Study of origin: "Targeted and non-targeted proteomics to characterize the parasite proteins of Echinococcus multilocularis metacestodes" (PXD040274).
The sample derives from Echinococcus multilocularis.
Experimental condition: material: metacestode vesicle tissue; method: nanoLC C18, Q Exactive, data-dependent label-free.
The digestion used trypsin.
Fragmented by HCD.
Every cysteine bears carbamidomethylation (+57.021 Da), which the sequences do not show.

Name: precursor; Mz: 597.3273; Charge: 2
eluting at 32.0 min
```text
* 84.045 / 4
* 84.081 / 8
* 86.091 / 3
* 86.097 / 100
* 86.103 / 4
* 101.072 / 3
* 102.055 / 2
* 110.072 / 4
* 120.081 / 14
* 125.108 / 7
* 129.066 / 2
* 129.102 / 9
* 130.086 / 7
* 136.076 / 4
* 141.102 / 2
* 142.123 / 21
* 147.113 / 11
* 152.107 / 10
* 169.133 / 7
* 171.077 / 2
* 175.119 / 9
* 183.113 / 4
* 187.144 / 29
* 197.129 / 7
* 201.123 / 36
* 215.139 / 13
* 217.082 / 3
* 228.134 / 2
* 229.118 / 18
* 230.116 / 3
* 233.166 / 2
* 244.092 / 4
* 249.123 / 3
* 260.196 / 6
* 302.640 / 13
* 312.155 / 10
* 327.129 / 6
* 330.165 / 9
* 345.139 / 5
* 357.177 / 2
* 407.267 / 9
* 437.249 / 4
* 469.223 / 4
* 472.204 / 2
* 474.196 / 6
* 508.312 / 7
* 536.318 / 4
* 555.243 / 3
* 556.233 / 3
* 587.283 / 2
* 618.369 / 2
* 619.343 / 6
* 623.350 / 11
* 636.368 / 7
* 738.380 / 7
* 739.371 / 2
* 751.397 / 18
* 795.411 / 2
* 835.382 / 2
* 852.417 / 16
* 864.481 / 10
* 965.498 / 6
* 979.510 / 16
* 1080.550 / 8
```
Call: LTDIDQTFLK (99%)
PTMs: none
Formula: C54H88N12O18
Monoisotopic mass: 1192.6340 Da
Precursor error: +5.1 ppm
Share of listed intensity explained: 60%
Bonds covered: 9 of 9
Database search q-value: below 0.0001
Protein match: Atlastin 2 (EmuJ_000707700, A0A068Y8H2)
Residues: 264-273
Protein's organism: Echinococcus multilocularis
Neutral mass: 1192.640 Da
Residues whose order the peaks leave open: none
Ion assignments: 147.113: y1, 260.196: y2, 407.267: y3, 508.312: y4, 636.368: y5, 751.397: y6, 864.481: y7, 979.510: y8, 1080.550: y9, 215.139: b2, 330.165: b3, 129.102: y1-H2O, 130.086: y1-NH3, 618.369: y5-H2O, 619.343: y5-NH3, 197.129: b2-H2O, 312.155: b3-H2O, 187.144: a2, 217.082: internal TD, 244.092: internal DQ, 249.123: internal TF, 327.129: internal DQT-H2O, 345.139: internal DQT, 357.177: internal IDQ, 472.204: internal DIDQ, 84.045: immonium Q-NH3, 84.081: immonium K-NH3, 86.097: immonium L/I, 101.072: immonium Q, 120.081: immonium F
Likely interfering peptide: DLLNDSVYVR (2+, m/z 597.31): 175.119: y1, 229.118: b2, 437.249: y3, 536.318: y4, 623.350: y5, 738.380: y6, 852.417: y7, 965.498: y8